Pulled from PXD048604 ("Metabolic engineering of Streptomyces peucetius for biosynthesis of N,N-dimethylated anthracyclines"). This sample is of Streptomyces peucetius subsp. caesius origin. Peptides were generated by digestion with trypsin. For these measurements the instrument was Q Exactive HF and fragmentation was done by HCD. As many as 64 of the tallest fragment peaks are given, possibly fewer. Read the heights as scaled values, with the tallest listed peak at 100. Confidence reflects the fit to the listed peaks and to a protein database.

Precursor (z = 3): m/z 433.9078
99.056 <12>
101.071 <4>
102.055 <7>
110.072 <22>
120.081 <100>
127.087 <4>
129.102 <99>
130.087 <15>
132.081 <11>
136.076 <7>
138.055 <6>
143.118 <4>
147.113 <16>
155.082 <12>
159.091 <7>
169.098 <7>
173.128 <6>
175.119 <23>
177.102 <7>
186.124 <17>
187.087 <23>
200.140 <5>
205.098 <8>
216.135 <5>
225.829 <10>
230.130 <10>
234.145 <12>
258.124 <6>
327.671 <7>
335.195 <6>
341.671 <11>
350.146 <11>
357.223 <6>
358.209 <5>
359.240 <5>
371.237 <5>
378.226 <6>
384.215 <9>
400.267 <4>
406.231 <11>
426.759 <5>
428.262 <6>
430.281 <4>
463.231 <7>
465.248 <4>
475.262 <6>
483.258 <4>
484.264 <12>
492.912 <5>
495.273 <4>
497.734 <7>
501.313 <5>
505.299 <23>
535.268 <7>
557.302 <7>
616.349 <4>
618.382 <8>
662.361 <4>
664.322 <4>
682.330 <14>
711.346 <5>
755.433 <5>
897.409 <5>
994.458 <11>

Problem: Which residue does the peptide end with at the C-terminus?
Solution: It is lysine (K).

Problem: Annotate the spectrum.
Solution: 120.081: F immonium, 129.102: y1-H2O, 187.087: b2-H2O, 505.299: y5, 110.072: H immonium, 186.124: internal GK, 147.113: y1, 130.087: y1-NH3, 682.330: b6, 484.264: y9²⁺, 234.145: y2, 350.146: internal PDH, 341.671: b6²⁺, 406.231: y4, 205.098: b2, 618.382: y6, 463.231: internal PDHI, 177.102: a2, 335.195: y3, 475.262: y9-H2O²⁺, 378.226: y7²⁺, 216.135: y2-H2O, 755.433: y7, 483.258: b9²⁺, 465.248: internal DHIV, 664.322: b6-H2O

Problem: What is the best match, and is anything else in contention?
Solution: FGKPDHIVATSK
Estimated confidence: 99%
Looks chimeric with: AWPGAKEPGESEHGGPK/4 at m/z 434.21, with 258.124: b2, 358.209: y4, 711.346: y7, 897.409: y9, 994.458: y10